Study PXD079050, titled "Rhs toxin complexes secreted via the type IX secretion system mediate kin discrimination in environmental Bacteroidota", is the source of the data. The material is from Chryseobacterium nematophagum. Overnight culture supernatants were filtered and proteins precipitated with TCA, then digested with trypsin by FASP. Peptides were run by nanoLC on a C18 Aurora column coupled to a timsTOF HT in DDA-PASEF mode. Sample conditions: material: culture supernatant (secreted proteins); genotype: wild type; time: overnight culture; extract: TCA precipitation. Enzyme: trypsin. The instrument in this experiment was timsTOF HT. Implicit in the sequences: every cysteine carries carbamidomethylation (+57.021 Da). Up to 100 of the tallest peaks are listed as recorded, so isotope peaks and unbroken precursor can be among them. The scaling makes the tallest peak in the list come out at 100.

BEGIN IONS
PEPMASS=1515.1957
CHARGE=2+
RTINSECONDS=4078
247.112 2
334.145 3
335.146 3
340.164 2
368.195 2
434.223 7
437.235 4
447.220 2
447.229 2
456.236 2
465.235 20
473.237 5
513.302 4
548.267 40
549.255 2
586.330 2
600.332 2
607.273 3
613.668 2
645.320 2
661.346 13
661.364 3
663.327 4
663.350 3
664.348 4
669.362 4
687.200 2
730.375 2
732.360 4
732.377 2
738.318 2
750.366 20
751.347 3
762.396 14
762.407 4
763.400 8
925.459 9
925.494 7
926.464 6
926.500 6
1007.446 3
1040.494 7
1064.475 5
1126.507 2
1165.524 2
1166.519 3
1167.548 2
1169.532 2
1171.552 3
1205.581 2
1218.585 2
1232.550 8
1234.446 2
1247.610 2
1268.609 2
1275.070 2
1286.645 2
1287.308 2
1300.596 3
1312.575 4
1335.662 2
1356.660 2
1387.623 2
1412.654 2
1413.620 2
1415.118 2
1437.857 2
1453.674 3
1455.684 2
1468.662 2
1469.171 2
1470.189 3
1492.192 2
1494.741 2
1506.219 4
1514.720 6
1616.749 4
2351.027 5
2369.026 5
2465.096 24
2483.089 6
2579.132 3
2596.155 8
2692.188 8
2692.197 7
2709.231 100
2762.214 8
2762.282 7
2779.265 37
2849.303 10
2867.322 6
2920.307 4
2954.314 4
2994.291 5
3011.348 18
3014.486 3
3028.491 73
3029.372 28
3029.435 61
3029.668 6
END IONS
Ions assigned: [(2709.231, "b(24)"), (548.267, "y(6)"), (2779.265, "y(26)"), (3029.372, "prec"), (2465.096, "b(22)-NH3"), (465.235, "b(4)"), (750.366, "b(7)"), (762.396, "y(8)"), (661.346, "y(7)"), (2849.303, "b(26)-H2O"), (925.459, "y(9)"), (763.400, "y(8) M+1"), (2596.155, "b(23)"), (2762.214, "y(26)-NH3"), (2692.197, "b(24)-NH3"), (1040.494, "y(10)"), (2762.282, "b(25)-H2O"), (434.223, "y(5)"), (926.464, "y(9) M+1"), (2867.322, "b(26)"), (2351.027, "b(21)-H2O"), (2369.026, "b(21)"), (1064.475, "b(10)"), (1312.575, "b(12)"), (663.327, "b(6)"), (2954.314, "b(27)"), (1616.749, "y(15)"), (437.235, "a(4)"), (732.360, "b(7)-H2O"), (2579.132, "b(23)-NH3"), (1453.674, "y(14)"), (1166.519, "b(11) M+1"), (334.145, "b(3)-H2O"), (1007.446, "b(9)"), (1165.524, "b(11)"), (1169.532, "y(11)"), (645.320, "b(6)-H2O"), (1413.620, "b(13)"), (447.220, "b(4)-H2O"), (1268.609, "y(12)")]
Peptide call: YSTLPTSPCGTFTYGQVEDYTINIASSG, 99%
Modifications: only the fixed ones; Calculated mass: 3028.3648 Da; Mass error: +4.0 ppm; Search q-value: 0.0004; Measured neutral mass: 3028.377 Da; Order not fixed by the main ion series: Y1-S2, T3-L4, P5-T6, P8-C9, G15-Q16, A25-S26